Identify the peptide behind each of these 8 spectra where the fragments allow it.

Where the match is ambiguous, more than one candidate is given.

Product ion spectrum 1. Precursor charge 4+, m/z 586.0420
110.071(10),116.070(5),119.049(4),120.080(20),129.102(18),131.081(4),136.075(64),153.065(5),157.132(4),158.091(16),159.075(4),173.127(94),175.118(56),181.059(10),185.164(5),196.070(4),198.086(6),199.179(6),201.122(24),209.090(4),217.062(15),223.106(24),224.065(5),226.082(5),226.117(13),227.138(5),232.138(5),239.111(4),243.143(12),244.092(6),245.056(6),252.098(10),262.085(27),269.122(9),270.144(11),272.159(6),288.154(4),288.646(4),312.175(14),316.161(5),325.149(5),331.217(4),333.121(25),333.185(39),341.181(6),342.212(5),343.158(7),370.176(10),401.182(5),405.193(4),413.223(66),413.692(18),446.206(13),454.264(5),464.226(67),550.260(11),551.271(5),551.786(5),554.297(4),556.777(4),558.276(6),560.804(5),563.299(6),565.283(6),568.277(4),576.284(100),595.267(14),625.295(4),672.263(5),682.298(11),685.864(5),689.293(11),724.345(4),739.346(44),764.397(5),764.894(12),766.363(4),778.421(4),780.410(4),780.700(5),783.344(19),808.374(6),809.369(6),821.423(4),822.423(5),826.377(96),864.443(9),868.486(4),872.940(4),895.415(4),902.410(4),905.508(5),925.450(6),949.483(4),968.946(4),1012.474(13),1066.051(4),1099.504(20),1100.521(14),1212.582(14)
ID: M[Oxidation]NALNEVNKVISSVSYYTHR
Conf.: high, 99%
Matched intensity: 64%
Cleavages seen: 15 of 19
Taxon: Homo sapiens
Precursor neutral mass: 2340.139 Da
Assigned peaks: y1 +R (175.118) | y2 +H (312.175) | y3 +T (413.223) | y4 +Y (576.284) | y4²⁺ (288.646) | y5 +Y (739.346) | y5²⁺ (370.176) | y6 +S (826.377) | y6²⁺ (413.692) | y7 +V (925.450) | y8 +S (1012.474) | y9 +S (1099.504) | y9²⁺ (550.260) | y10 +I (1212.582) | b2 +M[Oxidation]N (262.085) | b3 +A (333.121) | b4 +L (446.206) | b6 +NE (689.293) | b8 +VN (902.410) | b10²⁺ +KV (565.283) | y1-NH3 (158.091) | y4-H2O (558.276) | y6-H2O (808.374) | b2-CH4SO (198.086) | b2-NH3 (245.056) | b3-CH4SO (269.122) | b6-NH3 (672.263) | b10-NH3²⁺ (556.777) | internal-IS-CO (173.127) | internal-IS (201.122) | internal-NE-H2O (226.082) | internal-TH (239.111) | internal-NK (243.143) | internal-NE (244.092) | internal-ISS-H2O (270.144) | internal-ISS (288.154) | internal-NEV-H2O (325.149) | internal-VNK (342.212) | internal-NEV (343.158) | imm. H (110.071) | imm. Y (136.075)

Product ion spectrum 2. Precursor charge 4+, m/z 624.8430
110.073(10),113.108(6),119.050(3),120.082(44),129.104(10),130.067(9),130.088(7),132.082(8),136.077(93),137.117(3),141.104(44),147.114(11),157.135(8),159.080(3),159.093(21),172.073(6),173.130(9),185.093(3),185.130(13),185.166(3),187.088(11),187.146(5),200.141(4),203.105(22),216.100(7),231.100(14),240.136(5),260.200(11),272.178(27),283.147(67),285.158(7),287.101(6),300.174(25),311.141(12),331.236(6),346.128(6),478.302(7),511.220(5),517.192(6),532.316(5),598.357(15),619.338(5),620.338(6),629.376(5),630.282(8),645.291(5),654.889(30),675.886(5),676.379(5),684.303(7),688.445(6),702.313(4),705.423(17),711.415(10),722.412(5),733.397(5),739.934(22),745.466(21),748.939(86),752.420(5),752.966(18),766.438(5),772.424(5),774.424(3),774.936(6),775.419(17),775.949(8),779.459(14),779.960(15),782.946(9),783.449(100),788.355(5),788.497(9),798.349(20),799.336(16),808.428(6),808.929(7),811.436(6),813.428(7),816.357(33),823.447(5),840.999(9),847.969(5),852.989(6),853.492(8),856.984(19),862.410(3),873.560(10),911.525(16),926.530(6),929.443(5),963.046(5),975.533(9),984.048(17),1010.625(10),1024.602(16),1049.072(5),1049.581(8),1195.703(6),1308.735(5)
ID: IWTEDGNLASTLGQHKGPIFALK
Conf.: fairly high, 90%
Matched intensity: 47%
Cleavages seen: 18 of 22
Precursor neutral mass: 2495.343 Da
Assigned peaks: y1 +K (147.114) | y2 +L (260.200) | y3 +A (331.236) | y4 +F (478.302) | y6 +PI (688.445) | y7 +G (745.466) | y8 +K (873.560) | y9 +H (1010.625) | y11 +GQ (1195.703) | y11²⁺ (598.357) | y12²⁺ +L (654.889) | y13²⁺ +T (705.423) | y14²⁺ +S (748.939) | y16²⁺ +LA (840.999) | y18²⁺ +GN (926.530) | y19²⁺ +D (984.048) | b2 +IW (300.174) | b5 +TED (645.291) | b6 +G (702.313) | b7 +N (816.357) | b8 +L (929.443) | y1-H2O (129.104) | y1-NH3 (130.088) | y14-H2O²⁺ (739.934) | y15-NH3²⁺ (775.949) | y19-NH3²⁺ (975.533) | b6-H2O (684.303) | b7-H2O (798.349) | b7-NH3 (799.336) | a2 (272.178) | parent-H2O⁴⁺ (620.338) | internal-LA-CO (157.135) | internal-GN (172.073) | internal-LA (185.130) | internal-TE-CO (203.105) | internal-TE (231.100) | internal-GNL (285.158) | internal-DGN (287.101) | internal-TED (346.128) | imm. H (110.073) | imm. F (120.082) | imm. W (159.093)

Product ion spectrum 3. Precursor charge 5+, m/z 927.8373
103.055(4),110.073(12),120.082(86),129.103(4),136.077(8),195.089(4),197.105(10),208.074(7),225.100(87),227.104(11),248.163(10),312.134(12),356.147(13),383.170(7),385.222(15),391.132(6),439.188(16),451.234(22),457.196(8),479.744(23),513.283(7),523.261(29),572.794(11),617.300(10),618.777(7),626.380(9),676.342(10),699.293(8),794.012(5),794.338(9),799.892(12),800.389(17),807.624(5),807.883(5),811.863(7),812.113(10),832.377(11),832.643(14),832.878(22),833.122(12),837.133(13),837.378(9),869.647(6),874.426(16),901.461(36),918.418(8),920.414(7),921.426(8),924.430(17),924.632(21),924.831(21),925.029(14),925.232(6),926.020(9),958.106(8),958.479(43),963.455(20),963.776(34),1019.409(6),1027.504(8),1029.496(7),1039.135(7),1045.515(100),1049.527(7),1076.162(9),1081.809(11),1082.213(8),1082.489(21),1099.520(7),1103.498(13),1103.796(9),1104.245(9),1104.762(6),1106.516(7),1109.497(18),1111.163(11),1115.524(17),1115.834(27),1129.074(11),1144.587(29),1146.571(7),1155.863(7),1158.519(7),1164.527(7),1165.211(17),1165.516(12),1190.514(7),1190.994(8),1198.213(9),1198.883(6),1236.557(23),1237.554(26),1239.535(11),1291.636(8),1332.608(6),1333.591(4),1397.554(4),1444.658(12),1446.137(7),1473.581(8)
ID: SHSAENTYESTNC[Carbamidomethyl]DKHFNEKPNLALPEETFVSGPQYQHTK
Conf.: fairly high, 90%
Matched intensity: 52%
Cleavages seen: 14 of 39
Taxon: Homo sapiens
Precursor neutral mass: 4634.150 Da
Assigned peaks: y2 +TK (248.163) | y3 +H (385.222) | y4 +Q (513.283) | y5 +Y (676.342) | y7 +PQ (901.461) | y7²⁺ (451.234) | y8 +G (958.479) | y8²⁺ (479.744) | y9 +S (1045.515) | y9²⁺ (523.261) | y10 +V (1144.587) | y10²⁺ (572.794) | y15²⁺ (874.426) | b2 +SH (225.100) | b3 +S (312.134) | b4 +A (383.170) | b9 (1019.409) | b20²⁺ (1190.514) | b20³⁺ (794.012) | b25²⁺ (1444.658) | b25³⁺ (963.455) | b30³⁺ (1164.527) | y1-H2O (129.103) | y9-H2O (1027.504) | a2 (197.105) | parent-NH3⁵⁺ (924.430) | internal-PE (227.104) | internal-PEE (356.147) | internal-PEET (457.196) | imm. H (110.073) | imm. F (120.082) | imm. Y (136.077) | parent-NH3⁵⁺ 13C (924.632) | parent-NH3⁵⁺ 13C2 (924.831) | parent-NH3⁵⁺ 13C3 (925.029)

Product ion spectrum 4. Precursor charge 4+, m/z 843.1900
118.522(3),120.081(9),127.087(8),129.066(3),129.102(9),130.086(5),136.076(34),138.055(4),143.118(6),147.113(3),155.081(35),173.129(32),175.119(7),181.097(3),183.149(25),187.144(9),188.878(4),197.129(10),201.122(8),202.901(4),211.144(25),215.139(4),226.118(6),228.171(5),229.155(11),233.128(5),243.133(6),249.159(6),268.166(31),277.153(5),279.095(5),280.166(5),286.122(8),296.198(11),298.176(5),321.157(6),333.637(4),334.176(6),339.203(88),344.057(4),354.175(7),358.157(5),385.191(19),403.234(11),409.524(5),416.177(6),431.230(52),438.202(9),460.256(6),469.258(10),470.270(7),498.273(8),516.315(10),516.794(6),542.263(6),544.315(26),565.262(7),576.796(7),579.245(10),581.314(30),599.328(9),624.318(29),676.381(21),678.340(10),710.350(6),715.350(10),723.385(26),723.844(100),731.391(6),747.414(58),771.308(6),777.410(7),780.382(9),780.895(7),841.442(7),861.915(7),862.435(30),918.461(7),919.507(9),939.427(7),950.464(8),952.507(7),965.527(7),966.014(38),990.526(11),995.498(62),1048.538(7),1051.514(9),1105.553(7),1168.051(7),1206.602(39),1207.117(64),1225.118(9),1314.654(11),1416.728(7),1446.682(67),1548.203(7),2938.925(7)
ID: SLPLQPGMVITIEPGIYIPEDDKDAPEKFR picked at isotope +1
Conf.: fairly high, 85%
Matched intensity: 52%
Cleavages seen: 13 of 29
Taxon: Homo sapiens
Precursor neutral mass: 3368.731 Da (M+1 peak)
Assigned peaks: y1 +R (175.119) | y5 (676.381) | y6 +A (747.414) | y7 +D (862.435) | y8 +K (990.526) | y9 +D (1105.553) | y12 +PED (1446.682) | y12²⁺ (723.844) | y13²⁺ +I (780.382) | y14²⁺ +Y (861.915) | y15²⁺ +I (918.461) | y17²⁺ +PG (995.498) | b2 +SL (201.122) | b3 +P (298.176) | y18-NH3²⁺ (1051.514) | b3-H2O (280.166) | a2 (173.129) | internal-PGI (268.166) | internal-PGM (286.122) | internal-GIY (334.176) | internal-PLQ (339.203) | internal-PGMV (385.191) | internal-PGIY (431.230) | internal-PGMVI (498.273) | internal-PGIYI (544.315) | internal-PLQPGM (624.318) | imm. F (120.081) | imm. Y (136.076)

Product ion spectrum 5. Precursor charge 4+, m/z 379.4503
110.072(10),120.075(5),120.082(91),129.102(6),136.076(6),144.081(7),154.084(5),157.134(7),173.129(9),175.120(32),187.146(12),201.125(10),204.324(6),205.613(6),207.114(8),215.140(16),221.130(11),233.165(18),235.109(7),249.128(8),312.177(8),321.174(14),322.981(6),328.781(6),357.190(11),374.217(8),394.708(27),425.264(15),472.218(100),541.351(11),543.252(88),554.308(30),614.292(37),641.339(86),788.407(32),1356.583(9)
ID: READAALFSELHR
Conf.: high, 99%
Matched intensity: 77%
Cleavages seen: 10 of 12
Taxon: Homo sapiens
Precursor neutral mass: 1513.772 Da
Assigned peaks: y1 +R (175.120) | y2 +H (312.177) | y3 +L (425.264) | y4 +E (554.308) | y5 +S (641.339) | y5²⁺ (321.174) | y6 +F (788.407) | y6²⁺ (394.708) | b3 +REA (357.190) | b4 +D (472.218) | b5 +A (543.252) | b6 +A (614.292) | internal-FS-CO (207.114) | internal-FS (235.109) | imm. H (110.072) | imm. F (120.082)

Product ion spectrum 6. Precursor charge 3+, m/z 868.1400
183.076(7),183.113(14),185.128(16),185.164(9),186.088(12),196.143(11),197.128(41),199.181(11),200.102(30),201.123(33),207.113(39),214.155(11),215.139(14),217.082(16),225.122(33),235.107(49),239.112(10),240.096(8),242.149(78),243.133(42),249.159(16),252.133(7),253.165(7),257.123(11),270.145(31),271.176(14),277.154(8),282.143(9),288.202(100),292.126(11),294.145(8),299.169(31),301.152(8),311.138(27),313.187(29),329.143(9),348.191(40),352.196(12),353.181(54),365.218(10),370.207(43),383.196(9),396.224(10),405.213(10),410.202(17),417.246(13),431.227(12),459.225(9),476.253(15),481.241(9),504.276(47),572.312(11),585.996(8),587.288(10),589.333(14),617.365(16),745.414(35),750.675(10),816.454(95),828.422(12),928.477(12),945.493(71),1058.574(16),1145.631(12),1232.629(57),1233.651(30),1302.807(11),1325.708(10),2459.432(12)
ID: YALQLQQIQGLISSIEAQLSELR picked at isotope +1
Conf.: very low, 30%
Next best: YALQLQQIQ[Deamidated]GLISSIEAQLSELR, very low, 30%; YALQLQQ[Deamidated]IQGLISSIEAQLSELR, very low, 15%; YALQLQ[Deamidated]QIQGLISSIEAQLSELR, very low, 15%
Taxon: Homo sapiens
Precursor neutral mass: 2601.398 Da (M+1 peak)
Assigned peaks (top candidate): y2 +LR (288.202) | y3 +E (417.246) | y4 +S (504.276) | y5 +L (617.365) | y6 +Q (745.414) | y7 +A (816.454) | y8 +E (945.493) | y9 +I (1058.574) | y10 +S (1145.631) | y11 +S (1232.629) | b2 +YA (235.107) | b3 +L (348.191) | b4 +Q (476.253) | b5 +L (589.333) | y2-NH3 (271.176) | y8-NH3 (928.477) | b4-NH3 (459.225) | b5-NH3 (572.312) | b7-NH3 (828.422) | a2 (207.113) | internal-IS-H2O (183.113) | internal-AL (185.128) | internal-QG (186.088) | internal-AQ (200.102) | internal-IS (201.123) | internal-LQ-CO (214.155) | internal-IE-CO (215.139) | internal-SE (217.082) | internal-IE-H2O (225.122) | internal-LQ (242.149) | internal-IE (243.133) | internal-QQ (257.123) | internal-IQG (299.169) | internal-ALQ (313.187) | internal-EAQ (329.143) | internal-QLQ (370.207)

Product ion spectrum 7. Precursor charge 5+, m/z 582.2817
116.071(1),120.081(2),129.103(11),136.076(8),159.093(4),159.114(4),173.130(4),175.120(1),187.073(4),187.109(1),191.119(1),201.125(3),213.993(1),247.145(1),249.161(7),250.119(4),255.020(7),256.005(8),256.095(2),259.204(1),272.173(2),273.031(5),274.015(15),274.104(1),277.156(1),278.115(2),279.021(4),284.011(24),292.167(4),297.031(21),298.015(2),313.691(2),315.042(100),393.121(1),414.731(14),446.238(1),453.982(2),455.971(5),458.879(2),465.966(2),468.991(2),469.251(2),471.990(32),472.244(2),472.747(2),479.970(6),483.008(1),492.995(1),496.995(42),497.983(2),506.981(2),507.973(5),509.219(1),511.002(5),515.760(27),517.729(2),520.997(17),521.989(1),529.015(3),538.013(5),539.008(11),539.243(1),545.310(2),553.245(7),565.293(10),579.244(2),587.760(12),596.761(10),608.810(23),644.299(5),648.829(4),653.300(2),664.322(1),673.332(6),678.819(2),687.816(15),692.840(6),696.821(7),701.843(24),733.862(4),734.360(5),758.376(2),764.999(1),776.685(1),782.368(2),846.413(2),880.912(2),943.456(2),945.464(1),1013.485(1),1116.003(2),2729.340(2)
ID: WNTHGHVSDASISLGESVSDMAPTRPR
Conf.: fairly high, 90%
Matched intensity: 31%
Cleavages seen: 16 of 26
Taxon: Homo sapiens
Precursor neutral mass: 2906.372 Da
Assigned peaks: y1 +R (175.120) | y2 +P (272.173) | y5²⁺ +PTR (313.691) | y7²⁺ +MA (414.731) | y8²⁺ +D (472.244) | y9²⁺ +S (515.760) | y10²⁺ +V (565.293) | y11²⁺ +S (608.810) | y12²⁺ +E (673.332) | y13²⁺ +G (701.843) | b4 (539.243) | b9²⁺ (517.729) | b10²⁺ +A (553.245) | b11²⁺ +S (596.761) | b12²⁺ +I (653.300) | b13²⁺ +S (696.821) | y9-NH3 (1013.485) | y12-H2O²⁺ (664.322) | y13-H2O²⁺ (692.840) | b9-NH3²⁺ (509.219) | b11-H2O²⁺ (587.760) | b12-H2O²⁺ (644.299) | b13-H2O²⁺ (687.816) | b17-H2O²⁺ (880.912) | internal-SDA-H2O (256.095) | internal-SDA (274.104) | imm. W (159.093)

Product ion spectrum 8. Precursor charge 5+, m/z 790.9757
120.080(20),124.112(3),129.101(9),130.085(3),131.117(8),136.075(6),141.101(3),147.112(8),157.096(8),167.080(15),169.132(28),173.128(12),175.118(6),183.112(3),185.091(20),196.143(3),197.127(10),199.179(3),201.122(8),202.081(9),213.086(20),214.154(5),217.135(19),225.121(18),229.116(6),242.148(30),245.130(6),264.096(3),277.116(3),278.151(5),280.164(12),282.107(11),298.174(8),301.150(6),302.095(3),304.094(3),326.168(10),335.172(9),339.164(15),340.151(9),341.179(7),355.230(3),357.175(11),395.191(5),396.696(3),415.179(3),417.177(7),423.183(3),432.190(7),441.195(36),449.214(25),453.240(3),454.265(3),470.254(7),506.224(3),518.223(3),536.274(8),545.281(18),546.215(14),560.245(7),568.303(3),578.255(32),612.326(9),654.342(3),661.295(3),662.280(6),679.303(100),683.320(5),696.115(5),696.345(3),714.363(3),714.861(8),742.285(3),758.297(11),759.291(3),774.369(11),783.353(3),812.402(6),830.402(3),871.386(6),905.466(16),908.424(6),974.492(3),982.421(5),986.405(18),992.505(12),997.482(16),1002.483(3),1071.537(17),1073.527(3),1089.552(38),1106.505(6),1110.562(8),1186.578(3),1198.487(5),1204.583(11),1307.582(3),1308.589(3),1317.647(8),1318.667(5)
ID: LMGDEPDLDPDINKDFFESNVLQLDPSLLTENGMK picked at isotope +1
Conf.: fairly high, 90%
Matched intensity: 76%
Cleavages seen: 19 of 34
Precursor neutral mass: 3949.842 Da (M+1 peak)
Assigned peaks: y1 +K (147.112) | y2 +M (278.151) | y3 +G (335.172) | y4 +N (449.214) | y5 +E (578.255) | y6 +T (679.303) | y6²⁺ (340.151) | y7²⁺ +L (396.696) | y8 +L (905.466) | y8²⁺ (453.240) | y9 +S (992.505) | y10 +P (1089.552) | y10²⁺ (545.281) | y11 +D (1204.583) | y12 +L (1317.647) | b2 +LM (245.130) | b4 +GD (417.177) | b5 +E (546.215) | b7 +PD (758.297) | b8 +L (871.386) | b9 +D (986.405) | b11 +PD (1198.487) | y1-H2O (129.101) | y1-NH3 (130.085) | y4-NH3 (432.190) | y5-H2O (560.245) | y6-H2O (661.295) | y6-NH3 (662.280) | y7-H2O (774.369) | y9-H2O (974.492) | y10-H2O (1071.537) | y10-H2O²⁺ (536.274) | y11-H2O (1186.578) | y13-H2O²⁺ (714.363) | b23-NH3²⁺ (1308.589) | a2 (217.135) | a5 (518.223) | internal-PS-CO (157.096) | internal-PS-H2O (167.080) | internal-SL-CO (173.128) | internal-SL-H2O (183.112) | internal-PS (185.091) | internal-SL (201.122) | internal-SN (202.081) | internal-PD (213.086) | internal-LQ-CO (214.154) | internal-DL (229.116) | internal-LQ (242.148) | internal-FE (277.116) | internal-PSL-H2O (280.164) | internal-PSL (298.174) | internal-SNV (301.150) | internal-GDE (302.095) | internal-MGD (304.094) | internal-PDL (326.168) | internal-LQL (355.230) | internal-QLD (357.175) | internal-PDLD (441.195) | internal-LQLD (470.254) | internal-PDINK (568.303) | imm. F (120.080) | y13-H2O²⁺ 13C (714.861)

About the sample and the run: The biological source of the sample is Homo sapiens. The digest was prepared with trypsin. Fragmentation mode: HCD.